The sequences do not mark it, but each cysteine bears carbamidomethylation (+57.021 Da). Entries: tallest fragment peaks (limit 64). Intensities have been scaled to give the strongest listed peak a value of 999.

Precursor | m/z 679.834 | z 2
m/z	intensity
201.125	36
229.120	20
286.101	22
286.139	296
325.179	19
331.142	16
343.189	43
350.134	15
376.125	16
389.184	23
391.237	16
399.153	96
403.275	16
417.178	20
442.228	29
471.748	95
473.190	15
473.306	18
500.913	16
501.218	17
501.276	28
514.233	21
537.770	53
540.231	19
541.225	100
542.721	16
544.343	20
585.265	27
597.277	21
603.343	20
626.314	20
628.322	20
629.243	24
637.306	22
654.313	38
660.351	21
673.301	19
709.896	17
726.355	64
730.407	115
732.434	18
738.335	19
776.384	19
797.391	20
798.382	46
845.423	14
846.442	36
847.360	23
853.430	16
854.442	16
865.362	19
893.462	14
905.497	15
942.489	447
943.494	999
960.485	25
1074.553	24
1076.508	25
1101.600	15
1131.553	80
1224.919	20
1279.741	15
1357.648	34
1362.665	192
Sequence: DLGMPDGEAALAAK
P(correct): 0.99
PTMs: none
Elemental formula: C57H95N15O21S
Calculated mass: 1357.6548 Da
Matched intensity: 36%
Cleavages seen: 7 of 13
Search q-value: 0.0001
Source protein: KN motif and ankyrin repeat domain-containing protein 2 (KANK2, Q63ZY3)
Residues: 275-288
Species: Homo sapiens
Precursor neutral mass: 1357.653 Da
Residues whose order the peaks leave open: D1-L2, G7-E8, A10-K14
Fragment annotation:
- y5, 473.306
- y6, 544.343
- y8, 730.407
- y9, 845.423
- y10, 942.489
- y10++, 471.748
- b2, 229.120
- b3, 286.139
- b4, 417.178
- b5, 514.233
- a2, 201.125
- a4, 389.184
- internal PDGE, 399.153
- internal PDGEAA, 541.225

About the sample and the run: Taxonomy: Homo sapiens. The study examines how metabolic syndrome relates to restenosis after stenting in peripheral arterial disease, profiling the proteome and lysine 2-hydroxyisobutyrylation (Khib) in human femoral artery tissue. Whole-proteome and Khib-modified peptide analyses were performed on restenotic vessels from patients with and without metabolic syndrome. The protease here was trypsin. Instrument of acquisition: timsTOF Pro. The software merged each recognised isotope cluster into one peak at charge 1.